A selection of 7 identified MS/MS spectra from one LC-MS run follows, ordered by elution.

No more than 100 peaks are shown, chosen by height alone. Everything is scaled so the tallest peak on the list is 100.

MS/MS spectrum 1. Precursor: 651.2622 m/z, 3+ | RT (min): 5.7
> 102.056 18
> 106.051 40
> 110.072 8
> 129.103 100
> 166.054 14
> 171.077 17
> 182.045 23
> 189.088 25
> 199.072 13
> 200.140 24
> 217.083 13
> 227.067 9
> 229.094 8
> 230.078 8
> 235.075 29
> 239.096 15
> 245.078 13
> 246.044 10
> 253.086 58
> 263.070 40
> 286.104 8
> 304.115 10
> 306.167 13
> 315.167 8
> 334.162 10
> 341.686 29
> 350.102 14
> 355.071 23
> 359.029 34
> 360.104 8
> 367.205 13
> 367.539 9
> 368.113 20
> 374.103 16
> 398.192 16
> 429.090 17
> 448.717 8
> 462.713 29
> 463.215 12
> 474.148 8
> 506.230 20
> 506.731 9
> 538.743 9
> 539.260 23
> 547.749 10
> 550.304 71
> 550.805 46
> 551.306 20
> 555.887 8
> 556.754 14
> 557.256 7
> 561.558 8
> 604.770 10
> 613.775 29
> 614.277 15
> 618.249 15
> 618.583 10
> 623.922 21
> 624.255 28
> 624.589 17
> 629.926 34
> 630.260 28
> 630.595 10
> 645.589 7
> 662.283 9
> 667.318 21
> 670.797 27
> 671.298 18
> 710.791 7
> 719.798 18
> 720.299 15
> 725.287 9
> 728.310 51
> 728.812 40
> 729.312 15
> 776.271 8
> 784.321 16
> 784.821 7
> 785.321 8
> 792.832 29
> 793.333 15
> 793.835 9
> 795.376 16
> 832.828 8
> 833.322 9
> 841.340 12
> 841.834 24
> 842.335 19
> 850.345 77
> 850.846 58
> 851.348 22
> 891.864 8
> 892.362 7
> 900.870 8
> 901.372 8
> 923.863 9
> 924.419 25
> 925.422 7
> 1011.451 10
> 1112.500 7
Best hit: AKDSHQQESTNNDEDM[Oxidation]S (very strong, 99%)
Molecular formula: C73H114N24O37S
Species: Mus musculus
Labelled peaks: 106.051 = y1 +S | 253.086 = y2 +M[Oxidation] | 368.113 = y3 +D | 200.140 = b2 +AK | 315.167 = b3 +D | 539.260 = b5 +SH | 667.318 = b6 +Q | 334.162 = b6^2 | 795.376 = b7 +Q | 398.192 = b7^2 | 924.419 = b8 +E | 462.713 = b8^2 | 1011.451 = b9 +S | 506.230 = b9^2 | 1112.500 = b10 +T | 556.754 = b10^2 | 613.775 = b11^2 +N | 670.797 = b12^2 +N | 728.310 = b13^2 +D | 792.832 = b14^2 +E | 850.345 = b15^2 +D | 923.863 = b16^2 +M[Oxidation] | 189.088 = y2-64 | 235.075 = y2-18 | 304.115 = y3-64 | 350.102 = y3-18 | 776.271 = y7-64 | 547.749 = b10-18^2 | 604.770 = b11-18^2 | 662.283 = b12-17^2 | 719.798 = b13-17^2 | 784.321 = b14-17^2 | 841.340 = b15-18^2 | 841.834 = b15-17^2 | 629.926 = parent-64^3 | 645.589 = parent-17^3 | 199.072 = int(ES-18) | 217.083 = int(ES) | 227.067 = int(DE-18) | 229.094 = int(NN) | 230.078 = int(ND) | 245.078 = int(DE) | 263.070 = int(DM[Oxidation]) | 360.104 = int(DED) | 474.148 = int(NDED) | 102.056 = immonium E | 110.072 = immonium H | 463.215 = b8^2 iso1 | 506.731 = b9^2 iso1 | 557.256 = b10^2 iso1 | 614.277 = b11^2 iso1 | 630.260 = parent-64^3 iso1 | 630.595 = parent-64^3 iso2 | 671.298 = b12^2 iso1 | 720.299 = b13-17^2 iso1 | 728.812 = b13^2 iso1 | 729.312 = b13^2 iso2 | 784.821 = b14-17^2 iso1 | 785.321 = b14-17^2 iso2 | 793.333 = b14^2 iso1 | 793.835 = b14^2 iso2 | 842.335 = b15-17^2 iso1 | 850.846 = b15^2 iso1 | 851.348 = b15^2 iso2 | 925.422 = b8 iso1

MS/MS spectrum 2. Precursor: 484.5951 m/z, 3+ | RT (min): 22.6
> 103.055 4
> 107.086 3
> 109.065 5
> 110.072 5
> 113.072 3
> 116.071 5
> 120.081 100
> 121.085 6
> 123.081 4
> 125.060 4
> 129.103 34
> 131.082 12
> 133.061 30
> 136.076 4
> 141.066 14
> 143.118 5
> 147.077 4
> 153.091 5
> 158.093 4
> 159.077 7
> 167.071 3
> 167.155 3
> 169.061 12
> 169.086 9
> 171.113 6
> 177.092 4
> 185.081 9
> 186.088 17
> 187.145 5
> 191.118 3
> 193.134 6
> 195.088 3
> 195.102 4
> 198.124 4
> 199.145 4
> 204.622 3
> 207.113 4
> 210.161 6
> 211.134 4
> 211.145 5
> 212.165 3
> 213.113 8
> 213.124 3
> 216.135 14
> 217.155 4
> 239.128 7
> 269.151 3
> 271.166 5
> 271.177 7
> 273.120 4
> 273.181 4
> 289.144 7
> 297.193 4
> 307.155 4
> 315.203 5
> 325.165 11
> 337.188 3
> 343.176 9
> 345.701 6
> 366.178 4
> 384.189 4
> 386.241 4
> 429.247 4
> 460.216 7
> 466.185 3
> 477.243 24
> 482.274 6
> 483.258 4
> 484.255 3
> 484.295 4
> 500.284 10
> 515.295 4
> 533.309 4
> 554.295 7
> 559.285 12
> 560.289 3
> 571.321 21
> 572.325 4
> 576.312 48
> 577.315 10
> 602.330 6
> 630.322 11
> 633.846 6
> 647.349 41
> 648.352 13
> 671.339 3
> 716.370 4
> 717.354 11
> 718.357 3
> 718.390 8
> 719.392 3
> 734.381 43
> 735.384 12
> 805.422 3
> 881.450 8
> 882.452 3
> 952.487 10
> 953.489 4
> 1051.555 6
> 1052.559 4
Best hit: ANSKVAFSAVRSTN (very strong, 99%)
Molecular formula: C61H102N20O21
Species: Mus musculus
Labelled peaks: 133.061 = y1 +N | 477.243 = y4 +RST | 239.128 = y4^2 | 576.312 = y5 +V | 647.349 = y6 +A | 734.381 = y7 +S | 881.450 = y8 +F | 952.487 = y9 +A | 1051.555 = y10 +V | 633.846 = y12^2 +SK | 186.088 = b2 +AN | 273.120 = b3 +S | 500.284 = b5 +KV | 571.321 = b6 +A | 718.390 = b7 +F | 805.422 = b8 +S | 460.216 = y4-17 | 559.285 = y5-17 | 630.322 = y6-17 | 716.370 = y7-18 | 717.354 = y7-17 | 169.061 = b2-17 | 384.189 = b4-17 | 482.274 = b5-18 | 554.295 = b6-17 | 158.093 = a2 | 131.082 = int(SA-28) | 141.066 = int(SA-18) | 143.118 = int(VA-28) | 159.077 = int(SA) | 171.113 = int(VA) | 198.124 = int(SK-18) | 216.135 = int(SK) | 297.193 = int(SKV-18) | 315.203 = int(SKV) | 386.241 = int(SKVA) | 429.247 = int(NSKV) | 120.081 = immonium F | 121.085 = immonium F iso1 | 560.289 = y5-17 iso1 | 572.325 = b6 iso1 | 577.315 = y5 iso1 | 648.352 = y6 iso1 | 718.357 = y7-17 iso1 | 719.392 = b7 iso1 | 735.384 = y7 iso1 | 882.452 = y8 iso1 | 953.489 = y9 iso1 | 1052.559 = y10 iso1

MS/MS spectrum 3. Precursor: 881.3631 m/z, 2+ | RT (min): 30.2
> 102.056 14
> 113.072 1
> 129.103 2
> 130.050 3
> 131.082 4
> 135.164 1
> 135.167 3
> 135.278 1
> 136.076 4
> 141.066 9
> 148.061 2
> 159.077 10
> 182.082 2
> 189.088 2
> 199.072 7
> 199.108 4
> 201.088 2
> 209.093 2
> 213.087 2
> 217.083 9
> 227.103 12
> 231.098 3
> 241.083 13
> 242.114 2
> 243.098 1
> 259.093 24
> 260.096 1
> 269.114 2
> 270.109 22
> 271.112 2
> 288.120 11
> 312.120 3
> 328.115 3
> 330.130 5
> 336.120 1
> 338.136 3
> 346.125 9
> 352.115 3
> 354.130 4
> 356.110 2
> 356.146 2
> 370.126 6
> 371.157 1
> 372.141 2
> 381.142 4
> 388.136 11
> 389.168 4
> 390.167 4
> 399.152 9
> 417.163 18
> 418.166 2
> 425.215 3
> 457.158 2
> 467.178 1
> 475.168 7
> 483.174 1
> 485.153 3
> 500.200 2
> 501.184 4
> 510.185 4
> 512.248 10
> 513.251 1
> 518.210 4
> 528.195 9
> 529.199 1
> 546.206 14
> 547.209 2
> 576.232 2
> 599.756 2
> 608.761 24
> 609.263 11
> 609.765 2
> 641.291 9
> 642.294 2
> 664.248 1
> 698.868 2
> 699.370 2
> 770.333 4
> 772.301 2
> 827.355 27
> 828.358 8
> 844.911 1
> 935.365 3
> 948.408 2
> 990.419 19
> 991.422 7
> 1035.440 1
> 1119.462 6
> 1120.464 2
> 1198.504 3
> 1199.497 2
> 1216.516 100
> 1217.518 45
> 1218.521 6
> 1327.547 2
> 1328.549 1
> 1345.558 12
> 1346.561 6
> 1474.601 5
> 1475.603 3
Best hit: ASEEEPEYGEESRSY (very strong, 99%)
Molecular formula: C73H104N18O33
Species: Mus musculus
Labelled peaks: 182.082 = y1 +Y | 269.114 = y2 +S | 425.215 = y3 +R | 512.248 = y4 +S | 641.291 = y5 +E | 770.333 = y6 +E | 827.355 = y7 +G | 990.419 = y8 +Y | 1119.462 = y9 +E | 1216.516 = y10 +P | 608.761 = y10^2 | 1345.558 = y11 +E | 1474.601 = y12 +E | 159.077 = b2 +AS | 288.120 = b3 +E | 417.163 = b4 +E | 546.206 = b5 +E | 772.301 = b7 +PE | 935.365 = b8 +Y | 1198.504 = y10-18 | 599.756 = y10-18^2 | 1327.547 = y11-18 | 141.066 = b2-18 | 270.109 = b3-18 | 399.152 = b4-18 | 528.195 = b5-18 | 131.082 = a2 | 389.168 = a4 | 518.210 = a5 | 189.088 = int(SE-28) | 199.072 = int(SE-18) | 199.108 = int(EP-28) | 209.093 = int(EP-18) | 217.083 = int(SE) | 227.103 = int(EP) | 231.098 = int(EE-28) | 241.083 = int(EE-18) | 259.093 = int(EE) | 328.115 = int(SEE-18) | 338.136 = int(EEP-18) | 346.125 = int(SEE) | 356.146 = int(EEP) | 370.126 = int(EEE-18) | 388.136 = int(EEE) | 390.167 = int(PEY) | 475.168 = int(SEEE) | 576.232 = int(PEYGE) | 102.056 = immonium E | 136.076 = immonium Y | 260.096 = int(EE) iso1 | 271.112 = b3-18 iso1 | 418.166 = b4 iso1 | 513.251 = y4 iso1 | 529.199 = b5-18 iso1 | 547.209 = b5 iso1 | 609.263 = y10^2 iso1 | 609.765 = y10^2 iso2 | 642.294 = y5 iso1 | 828.358 = y7 iso1 | 991.422 = y8 iso1 | 1120.464 = y9 iso1 | 1217.518 = y10 iso1 | 1218.521 = y10 iso2 | 1328.549 = y11-18 iso1 | 1346.561 = y11 iso1 | 1475.603 = y12 iso1

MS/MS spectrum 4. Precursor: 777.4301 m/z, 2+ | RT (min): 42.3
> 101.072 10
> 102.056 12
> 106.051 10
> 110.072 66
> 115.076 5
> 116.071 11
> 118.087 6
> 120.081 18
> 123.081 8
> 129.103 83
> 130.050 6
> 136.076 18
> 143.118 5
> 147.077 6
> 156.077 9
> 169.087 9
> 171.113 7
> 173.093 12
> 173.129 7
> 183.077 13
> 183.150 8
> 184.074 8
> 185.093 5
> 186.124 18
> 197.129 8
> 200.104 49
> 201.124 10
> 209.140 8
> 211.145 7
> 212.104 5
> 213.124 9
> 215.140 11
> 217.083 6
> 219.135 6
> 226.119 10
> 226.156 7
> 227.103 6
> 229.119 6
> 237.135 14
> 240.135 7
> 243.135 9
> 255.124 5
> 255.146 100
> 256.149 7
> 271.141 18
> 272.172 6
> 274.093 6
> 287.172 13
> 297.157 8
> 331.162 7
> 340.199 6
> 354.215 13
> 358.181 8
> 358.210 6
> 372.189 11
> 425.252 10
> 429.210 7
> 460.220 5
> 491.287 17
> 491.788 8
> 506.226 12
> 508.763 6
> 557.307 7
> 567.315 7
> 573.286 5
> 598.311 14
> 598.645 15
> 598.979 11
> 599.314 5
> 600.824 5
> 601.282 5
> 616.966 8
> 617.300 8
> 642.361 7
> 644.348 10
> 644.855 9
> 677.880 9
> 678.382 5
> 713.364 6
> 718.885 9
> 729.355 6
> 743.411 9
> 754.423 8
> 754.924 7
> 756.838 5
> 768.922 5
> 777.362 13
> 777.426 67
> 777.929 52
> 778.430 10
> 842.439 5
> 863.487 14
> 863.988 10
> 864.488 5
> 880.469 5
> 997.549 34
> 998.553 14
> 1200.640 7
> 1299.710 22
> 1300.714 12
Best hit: AQATGKPAQYIAVHV (very strong, 99%)
Molecular formula: C70H112N20O20
Species: Mus musculus
Labelled peaks: 118.087 = y1 +V | 255.146 = y2 +H | 354.215 = y3 +V | 425.252 = y4 +A | 997.549 = y9 | 642.361 = y12^2 +TGK | 677.880 = y13^2 +A | 200.104 = b2 +AQ | 271.141 = b3 +A | 372.189 = b4 +T | 429.210 = b5 +G | 557.307 = b6 +K | 508.763 = b10^2 | 1200.640 = b12 +IA | 600.824 = b12^2 | 1299.710 = b13 +V | 718.885 = b14^2 +H | 237.135 = y2-18 | 183.077 = b2-17 | 777.426 = parent^2 | 287.172 = int(TGK) | 297.157 = int(PAQ) | 358.210 = int(ATGK) | 460.220 = int(PAQY) | 101.072 = immonium Q | 110.072 = immonium H | 136.076 = immonium Y | 256.149 = y2 iso1 | 678.382 = y13^2 iso1 | 777.929 = parent^2 iso1 | 778.430 = parent^2 iso2 | 998.553 = y9 iso1 | 1300.714 = b13 iso1

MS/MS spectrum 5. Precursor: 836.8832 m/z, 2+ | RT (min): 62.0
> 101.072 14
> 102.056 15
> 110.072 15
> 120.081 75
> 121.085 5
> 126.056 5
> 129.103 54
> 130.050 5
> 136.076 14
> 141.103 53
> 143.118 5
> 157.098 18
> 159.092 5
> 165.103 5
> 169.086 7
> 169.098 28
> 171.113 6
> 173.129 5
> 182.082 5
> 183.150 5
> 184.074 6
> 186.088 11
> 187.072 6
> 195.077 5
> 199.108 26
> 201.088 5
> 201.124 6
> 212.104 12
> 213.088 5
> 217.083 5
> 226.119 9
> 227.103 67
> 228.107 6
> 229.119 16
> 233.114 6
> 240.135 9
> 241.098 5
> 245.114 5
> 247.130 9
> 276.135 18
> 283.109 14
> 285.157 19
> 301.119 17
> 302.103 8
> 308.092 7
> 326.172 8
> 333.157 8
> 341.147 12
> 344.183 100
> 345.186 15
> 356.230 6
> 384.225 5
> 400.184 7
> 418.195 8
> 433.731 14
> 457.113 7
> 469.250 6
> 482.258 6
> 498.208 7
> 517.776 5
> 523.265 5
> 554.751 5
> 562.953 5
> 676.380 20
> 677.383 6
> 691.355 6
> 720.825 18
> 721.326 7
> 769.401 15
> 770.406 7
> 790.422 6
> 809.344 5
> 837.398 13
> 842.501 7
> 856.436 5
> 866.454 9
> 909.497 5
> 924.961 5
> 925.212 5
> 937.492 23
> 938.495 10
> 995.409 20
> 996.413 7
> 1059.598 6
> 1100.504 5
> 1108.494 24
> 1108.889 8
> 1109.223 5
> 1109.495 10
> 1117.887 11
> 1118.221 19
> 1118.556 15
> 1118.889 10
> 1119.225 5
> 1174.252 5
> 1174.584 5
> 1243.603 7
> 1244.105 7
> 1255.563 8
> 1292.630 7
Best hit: NPEPQDQGELFQGVD (very strong, 99%)
Molecular formula: C71H105N19O28
Species: Mus musculus
Labelled peaks: 233.114 = y2 +VD | 418.195 = y4 +QG | 212.104 = b2 +NP | 341.147 = b3 +E | 809.344 = b7 | 995.409 = b9 +GE | 1108.494 = b10 +L | 1255.563 = b11 +F | 400.184 = y4-18 | 195.077 = b2-17 | 101.072 = immonium Q | 102.056 = immonium E | 120.081 = immonium F | 121.085 = immonium F iso1 | 996.413 = b9 iso1 | 1109.495 = b10 iso1

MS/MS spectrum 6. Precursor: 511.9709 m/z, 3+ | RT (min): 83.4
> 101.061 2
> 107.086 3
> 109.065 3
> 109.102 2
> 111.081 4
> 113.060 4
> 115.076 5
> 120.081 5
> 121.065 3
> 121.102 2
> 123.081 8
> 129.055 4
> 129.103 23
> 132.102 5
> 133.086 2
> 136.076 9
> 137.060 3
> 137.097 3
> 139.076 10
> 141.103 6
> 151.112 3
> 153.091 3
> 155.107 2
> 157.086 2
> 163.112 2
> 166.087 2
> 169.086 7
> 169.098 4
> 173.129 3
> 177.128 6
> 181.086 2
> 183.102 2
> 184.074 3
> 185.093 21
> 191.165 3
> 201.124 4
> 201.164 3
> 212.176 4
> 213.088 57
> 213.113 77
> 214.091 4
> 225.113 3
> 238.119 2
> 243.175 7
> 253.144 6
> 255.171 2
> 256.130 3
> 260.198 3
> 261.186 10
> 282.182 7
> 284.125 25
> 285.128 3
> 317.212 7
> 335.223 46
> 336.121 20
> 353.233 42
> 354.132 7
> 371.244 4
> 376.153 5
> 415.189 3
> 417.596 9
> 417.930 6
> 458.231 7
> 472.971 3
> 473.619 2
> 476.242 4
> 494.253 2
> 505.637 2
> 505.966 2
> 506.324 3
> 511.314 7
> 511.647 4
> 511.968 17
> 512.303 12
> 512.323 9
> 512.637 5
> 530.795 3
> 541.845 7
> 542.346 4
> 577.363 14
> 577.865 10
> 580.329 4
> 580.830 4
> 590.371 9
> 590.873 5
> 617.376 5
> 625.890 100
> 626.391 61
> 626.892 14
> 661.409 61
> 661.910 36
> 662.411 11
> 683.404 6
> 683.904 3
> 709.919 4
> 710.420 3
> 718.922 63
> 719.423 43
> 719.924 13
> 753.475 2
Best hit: PDAPAAQLARALLRA (strong, 90%)
Molecular formula: C67H116N22O19
Species: Mus musculus
Labelled peaks: 506.324 = y9^2 | 541.845 = y10^2 +A | 577.363 = y11^2 +A | 625.890 = y12^2 +P | 417.596 = y12^3 | 661.409 = y13^2 +A | 718.922 = y14^2 +D | 213.088 = b2 +PD | 284.125 = b3 +A | 753.475 = y7-17 | 617.376 = y12-17^2 | 709.919 = y14-18^2 | 185.093 = a2 | 256.130 = a3 | 505.966 = parent-18^3 | 511.968 = parent^3 | 141.103 = int(AP-28) | 169.098 = int(AP) | 214.091 = b2 iso1 | 285.128 = b3 iso1 | 417.930 = y12^3 iso1 | 512.303 = parent^3 iso1 | 512.637 = parent^3 iso2 | 542.346 = y10^2 iso1 | 577.865 = y11^2 iso1 | 626.391 = y12^2 iso1 | 626.892 = y12^2 iso2 | 661.910 = y13^2 iso1 | 662.411 = y13^2 iso2 | 710.420 = y14-18^2 iso1 | 719.423 = y14^2 iso1 | 719.924 = y14^2 iso2

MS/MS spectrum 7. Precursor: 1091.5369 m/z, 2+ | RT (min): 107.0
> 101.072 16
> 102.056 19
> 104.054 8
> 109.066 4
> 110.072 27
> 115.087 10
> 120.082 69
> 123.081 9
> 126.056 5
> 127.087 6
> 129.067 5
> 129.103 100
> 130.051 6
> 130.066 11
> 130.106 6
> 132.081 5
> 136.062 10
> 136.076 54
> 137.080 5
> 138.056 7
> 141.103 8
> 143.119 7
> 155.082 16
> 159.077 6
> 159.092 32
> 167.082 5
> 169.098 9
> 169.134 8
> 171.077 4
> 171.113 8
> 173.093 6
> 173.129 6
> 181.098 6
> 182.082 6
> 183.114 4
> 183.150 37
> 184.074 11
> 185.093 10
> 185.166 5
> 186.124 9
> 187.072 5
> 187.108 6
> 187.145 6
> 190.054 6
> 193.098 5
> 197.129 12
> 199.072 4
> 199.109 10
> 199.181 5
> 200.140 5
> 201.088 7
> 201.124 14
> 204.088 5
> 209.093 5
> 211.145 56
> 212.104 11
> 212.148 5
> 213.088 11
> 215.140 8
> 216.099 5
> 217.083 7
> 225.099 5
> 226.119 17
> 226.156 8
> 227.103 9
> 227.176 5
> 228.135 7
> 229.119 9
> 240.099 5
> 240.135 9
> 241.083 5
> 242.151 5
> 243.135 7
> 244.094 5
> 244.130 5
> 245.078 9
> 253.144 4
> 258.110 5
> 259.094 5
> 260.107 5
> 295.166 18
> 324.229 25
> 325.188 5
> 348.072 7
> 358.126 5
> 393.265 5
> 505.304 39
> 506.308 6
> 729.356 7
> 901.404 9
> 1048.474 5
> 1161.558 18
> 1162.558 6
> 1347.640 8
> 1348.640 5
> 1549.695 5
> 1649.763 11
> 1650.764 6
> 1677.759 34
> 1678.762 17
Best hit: NDRTIEGDFLWSDGAPLLY (very strong, 99%)
Molecular formula: C99H144N24O32
Species: Mus musculus
Labelled peaks: 182.082 = y1 +Y | 295.166 = y2 +L | 505.304 = y4 +PL | 729.356 = b6 | 901.404 = b8 +GD | 1048.474 = b9 +F | 1161.558 = b10 +L | 1347.640 = b11 +W | 1549.695 = b13 +SD | 1677.759 = b15 +GA | 1649.763 = a15 | 226.119 = int(GAP) | 244.094 = int(DGA) | 324.229 = int(PLL) | 102.056 = immonium E | 120.082 = immonium F | 136.076 = immonium Y | 159.092 = immonium W | 137.080 = immonium Y iso1 | 506.308 = y4 iso1 | 1162.558 = b10 iso1 | 1348.640 = b11 iso1 | 1650.764 = a15 iso1 | 1678.762 = b15 iso1

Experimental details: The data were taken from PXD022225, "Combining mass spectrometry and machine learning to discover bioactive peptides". The sample material stems from Mus musculus. Experimental condition: material: brain; strain: C57BL/KS; genotype: Lepr db/+; health: lean control; time: age 15 weeks. Protease digestion: not performed. The technique used to fragment the peptides was HCD.